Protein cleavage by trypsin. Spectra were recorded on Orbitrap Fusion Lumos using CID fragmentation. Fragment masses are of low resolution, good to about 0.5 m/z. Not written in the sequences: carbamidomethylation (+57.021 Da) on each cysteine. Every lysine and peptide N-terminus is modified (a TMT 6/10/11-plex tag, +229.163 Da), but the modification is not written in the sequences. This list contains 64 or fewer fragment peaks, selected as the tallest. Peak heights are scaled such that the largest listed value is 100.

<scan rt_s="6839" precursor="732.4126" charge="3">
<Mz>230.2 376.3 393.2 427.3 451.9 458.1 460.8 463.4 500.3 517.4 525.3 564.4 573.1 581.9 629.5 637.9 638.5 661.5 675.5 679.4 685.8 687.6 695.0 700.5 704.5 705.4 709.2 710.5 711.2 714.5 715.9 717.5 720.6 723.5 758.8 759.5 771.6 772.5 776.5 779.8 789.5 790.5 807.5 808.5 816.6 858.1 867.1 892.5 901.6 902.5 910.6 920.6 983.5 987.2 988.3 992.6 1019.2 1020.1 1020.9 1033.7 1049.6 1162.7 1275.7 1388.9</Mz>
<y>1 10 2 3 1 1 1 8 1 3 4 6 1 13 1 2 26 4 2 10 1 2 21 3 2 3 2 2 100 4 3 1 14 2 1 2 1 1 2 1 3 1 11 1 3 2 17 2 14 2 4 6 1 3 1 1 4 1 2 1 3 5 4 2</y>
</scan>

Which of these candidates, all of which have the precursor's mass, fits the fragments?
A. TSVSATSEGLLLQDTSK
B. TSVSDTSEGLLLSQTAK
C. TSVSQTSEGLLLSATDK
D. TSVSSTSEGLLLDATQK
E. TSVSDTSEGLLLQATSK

The answer is A. The counts of b and y ions that match are 17 for A, 2 for B, 6 for C, 2 for D and 4 for E.

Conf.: 99%
Assigned peaks: y1 at 376.3, y2 at 463.4, b9^2 at 525.3, y3 at 564.4, b10^2 at 581.9, b11^2 at 638.5, y4-18 at 661.5, b5 at 675.5, y4 at 679.4, b12^2 at 695.0, y11^2 at 710.5, b6 at 776.5, y5-18 at 789.5, y5-18 isotope at 790.5, y5 at 807.5, y5 isotope at 808.5, b14^2 at 816.6, b15^2 at 867.1, b16-18^2 at 901.6, b16^2 at 910.6, y6 at 920.6, b8 at 992.6, b9 at 1049.6, b10 at 1162.7, b11 at 1275.7, b12 at 1388.9